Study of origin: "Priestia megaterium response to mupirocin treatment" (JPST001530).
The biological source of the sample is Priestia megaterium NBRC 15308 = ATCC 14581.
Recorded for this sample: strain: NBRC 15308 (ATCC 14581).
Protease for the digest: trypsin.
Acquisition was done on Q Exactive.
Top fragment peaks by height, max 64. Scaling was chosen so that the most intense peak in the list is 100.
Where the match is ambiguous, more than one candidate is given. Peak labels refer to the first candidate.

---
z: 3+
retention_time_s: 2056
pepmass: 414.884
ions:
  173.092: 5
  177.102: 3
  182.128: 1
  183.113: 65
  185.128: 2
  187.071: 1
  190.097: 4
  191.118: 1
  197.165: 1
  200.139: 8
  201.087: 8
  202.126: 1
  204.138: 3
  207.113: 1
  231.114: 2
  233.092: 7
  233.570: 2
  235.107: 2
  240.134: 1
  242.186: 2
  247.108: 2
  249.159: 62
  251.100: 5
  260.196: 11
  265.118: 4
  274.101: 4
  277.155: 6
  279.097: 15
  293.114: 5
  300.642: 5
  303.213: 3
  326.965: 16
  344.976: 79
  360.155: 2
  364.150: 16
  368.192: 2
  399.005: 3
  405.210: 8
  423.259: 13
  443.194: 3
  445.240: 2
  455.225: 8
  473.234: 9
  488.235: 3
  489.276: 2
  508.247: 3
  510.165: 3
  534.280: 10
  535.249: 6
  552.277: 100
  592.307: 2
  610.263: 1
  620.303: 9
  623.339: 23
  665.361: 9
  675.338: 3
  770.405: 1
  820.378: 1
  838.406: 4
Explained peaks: {"b2-NH3": 183.113, "y5": 623.339, "AEY internal": 364.150, "y3": 423.259, "y2": 260.196, "b5": 473.234, "b6": 620.303, "y7-H2O++": 405.210, "b2": 200.139, "b5-H2O": 455.225, "SEG internal": 274.101, "a5": 445.240, "a6": 592.307, "y2-H2O": 242.186, "y6": 770.405, "b8": 820.378, "b2-H2O": 182.128}
Best match: KASEGFAEYIK - near certain
Modified residues: none
Elemental formula: C57H87N13O18
Monoisotopic mass: 1241.6292 Da
Backbone bonds with an ion: 5 of 10
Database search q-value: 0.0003
Organism: Priestia megaterium
Neutral mass: 1241.630 Da
Order not fixed by the main ion series: K1-A2, S3-G5, A7-E8, I10-K11